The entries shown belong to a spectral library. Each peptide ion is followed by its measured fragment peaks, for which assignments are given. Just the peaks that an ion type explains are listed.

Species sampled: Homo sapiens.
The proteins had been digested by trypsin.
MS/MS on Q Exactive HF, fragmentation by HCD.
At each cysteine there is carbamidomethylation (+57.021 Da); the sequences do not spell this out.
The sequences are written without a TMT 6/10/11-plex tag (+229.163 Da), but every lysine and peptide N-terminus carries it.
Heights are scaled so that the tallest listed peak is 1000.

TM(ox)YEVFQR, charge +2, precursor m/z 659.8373
112.09 ... 69 immonium R-NH3;
120.08 ... 554 immonium F;
136.08 ... 134 immonium Y;
158.09 ... 179 y1-NH3;
175.12 ... 625 y1;
230.17 ... 1000 tag ion;
286.15 ... 174 y2-NH3;
303.18 ... 60 y2;
303.22 ... 224 a1;
331.22 ... 178 b1;
414.26 ... 149 b2-CH4SO;
433.22 ... 128 y3-NH3;
450.25 ... 83 y3;
549.31 ... 243 y4;
577.32 ... 157 b3-CH4SO;
627.84 ... 700 p-CH4SO^2;
706.36 ... 782 b4-CH4SO;
770.36 ... 114 b4;
805.43 ... 385 b5-CH4SO;
841.42 ... 126 y6;
924.46 ... 193 y7-CH4SO;
952.50 ... 139 b6-CH4SO
Match probability: 99%

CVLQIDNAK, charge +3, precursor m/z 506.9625
214.15 ... 20 int LQ-CO;
229.12 ... 26 int ID;
230.08 ... 30 int DN;
230.17 ... 393 tag ion;
242.15 ... 31 int LQ;
359.25 ... 14 y1-NH3;
362.21 ... 158 a1;
376.28 ... 405 y1;
390.20 ... 755 b1;
429.30 ... 15 y2-H2O;
447.31 ... 231 y2;
461.27 ... 275 a2;
489.27 ... 1000 b2;
544.33 ... 75 y3-NH3;
561.36 ... 244 y3;
574.36 ... 111 a3;
602.35 ... 591 b3;
658.37 ... 16 y4-H2O;
659.36 ... 90 y4-NH3;
676.38 ... 192 y4;
702.42 ... 91 a4;
730.41 ... 317 b4;
772.44 ... 28 y5-NH3;
789.47 ... 41 y5
Match probability: 99%

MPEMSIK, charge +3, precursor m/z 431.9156
199.11 ... 36 int PE-CO;
227.10 ... 69 int PE;
230.17 ... 615 tag ion;
333.22 ... 260 a1;
359.25 ... 18 y1-NH3;
361.21 ... 812 b1;
376.28 ... 1000 y1;
458.26 ... 82 b2;
489.36 ... 244 y2;
558.38 ... 25 y3-H2O;
559.31 ... 308 a3;
576.39 ... 283 y3;
587.31 ... 663 b3;
690.35 ... 56 a4;
707.43 ... 35 y4;
718.35 ... 97 b4;
777.38 ... 33 a5;
787.37 ... 62 b5-H2O;
805.38 ... 29 b5
Match probability: 99%

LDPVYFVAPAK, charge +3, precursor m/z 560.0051
120.08 ... 1000 immonium F;
136.08 ... 577 immonium Y;
141.10 ... 69 int AP-CO;
169.10 ... 46 int AP;
219.15 ... 48 int FV-CO;
230.17 ... 376 tag ion;
247.14 ... 32 int FV;
272.69 ... 170 y3^2;
283.14 ... 60 int YF-CO;
311.14 ... 26 int YF;
315.26 ... 56 a1;
343.25 ... 90 b1;
359.25 ... 14 y1-NH3;
376.28 ... 483 y1;
447.31 ... 378 y2;
458.28 ... 699 b2;
526.35 ... 20 y3-H2O;
544.37 ... 664 y3;
555.33 ... 198 b3;
615.40 ... 216 y4;
626.41 ... 206 a4;
654.40 ... 698 b4;
714.47 ... 26 y5;
789.47 ... 231 a5;
817.47 ... 633 b5;
936.54 ... 81 a6;
964.53 ... 142 b6
Match probability: 99%

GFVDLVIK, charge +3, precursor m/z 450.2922
120.08 ... 19 immonium F;
230.17 ... 134 tag ion;
259.20 ... 10 a1;
287.19 ... 56 b1;
359.25 ... 13 y1-NH3;
376.28 ... 391 y1;
406.27 ... 76 a2;
434.26 ... 168 b2;
489.36 ... 437 y2;
505.33 ... 38 a3;
533.33 ... 87 b3;
588.43 ... 61 y3;
648.36 ... 1000 b4;
733.44 ... 41 a5;
761.44 ... 102 b5
Match probability: 99%